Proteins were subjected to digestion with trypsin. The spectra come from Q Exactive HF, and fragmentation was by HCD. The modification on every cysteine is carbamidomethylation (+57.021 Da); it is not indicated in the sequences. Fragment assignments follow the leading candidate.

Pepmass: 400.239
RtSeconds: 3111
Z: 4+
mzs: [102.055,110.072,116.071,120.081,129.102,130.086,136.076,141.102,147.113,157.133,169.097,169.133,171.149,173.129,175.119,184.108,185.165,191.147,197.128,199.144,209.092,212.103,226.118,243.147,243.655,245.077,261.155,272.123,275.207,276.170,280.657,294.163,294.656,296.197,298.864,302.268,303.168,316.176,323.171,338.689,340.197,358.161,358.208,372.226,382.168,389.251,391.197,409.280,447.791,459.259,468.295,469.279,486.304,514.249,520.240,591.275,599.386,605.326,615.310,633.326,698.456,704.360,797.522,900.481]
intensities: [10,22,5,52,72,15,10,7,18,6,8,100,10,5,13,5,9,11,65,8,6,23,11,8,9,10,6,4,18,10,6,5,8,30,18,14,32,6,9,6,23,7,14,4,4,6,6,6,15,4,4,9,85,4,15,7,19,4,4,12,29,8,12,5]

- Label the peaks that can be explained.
  y4 at 486.304 | y1-H2O at 129.102 | Imm-F at 120.081 | internal-PVV at 296.197 | y6 at 698.456 | internal-PNK at 340.197 | y5 at 599.386 | y1 at 147.113 | y8^3+ at 298.864 | y2 at 275.207 | b4 at 520.240 | y8^2+ at 447.791 | y1-NH3 at 130.086 | b5 at 633.326 | y7 at 797.522 | b2 at 276.170 | Imm-E at 102.055 | y4-NH3 at 469.279 | y4^2+ at 243.655 | b6 at 704.360 | internal-DEI at 358.161 | b3 at 391.197 | internal-PVVI at 409.280 | y3 at 389.251 | b8 at 900.481 | a5 at 605.326 | y3-NH3 at 372.226 | y4-H2O at 468.295 | b5-H2O at 615.310

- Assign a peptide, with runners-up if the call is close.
  FKDEIAPVVIPNKK
ID confidence: 0.99

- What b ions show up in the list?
  b2, b3, b4, b5, b6 and b8.

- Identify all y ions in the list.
  y1, y2, y3, y4, y5, y6, y7 and y8.